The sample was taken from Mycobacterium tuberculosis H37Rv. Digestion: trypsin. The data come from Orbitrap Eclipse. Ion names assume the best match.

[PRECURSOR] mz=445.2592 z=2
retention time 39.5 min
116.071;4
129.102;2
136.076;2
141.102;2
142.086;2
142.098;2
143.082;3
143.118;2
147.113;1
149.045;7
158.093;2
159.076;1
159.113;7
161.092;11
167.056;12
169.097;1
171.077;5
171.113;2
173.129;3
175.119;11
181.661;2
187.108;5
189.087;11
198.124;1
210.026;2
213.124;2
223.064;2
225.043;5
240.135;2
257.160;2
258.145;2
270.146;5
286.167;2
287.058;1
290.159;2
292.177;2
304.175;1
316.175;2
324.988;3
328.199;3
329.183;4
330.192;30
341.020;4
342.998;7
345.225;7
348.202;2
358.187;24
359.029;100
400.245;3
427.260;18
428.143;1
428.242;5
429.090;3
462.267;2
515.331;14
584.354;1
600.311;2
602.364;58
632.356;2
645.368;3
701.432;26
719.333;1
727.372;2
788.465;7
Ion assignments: 175.119 -> y1 | 345.225 -> y3 | 515.331 -> y5 | 602.364 -> y6 | 701.432 -> y7 | 788.465 -> y8 | 189.087 -> b2 | 158.093 -> y1-NH3 | 257.160 -> y2-NH3 | 328.199 -> y3-NH3 | 584.354 -> y6-H2O | 171.077 -> b2-H2O | 270.146 -> b3-H2O | 161.092 -> a2 | 240.135 -> internal VSA-H2O | 258.145 -> internal VSA | 329.183 -> internal SAVA
First choice: TSVSAVAVR, almost certain
Calculated monoisotopic mass: 888.5029 Da | Intensity explained: 37% | Bonds covered: 6 of 8 | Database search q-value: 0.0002 | Protein's organism: Mycobacterium tuberculosis | Measured neutral mass: 888.504 Da | Residues the ladder does not order: A5-V6, A7-V8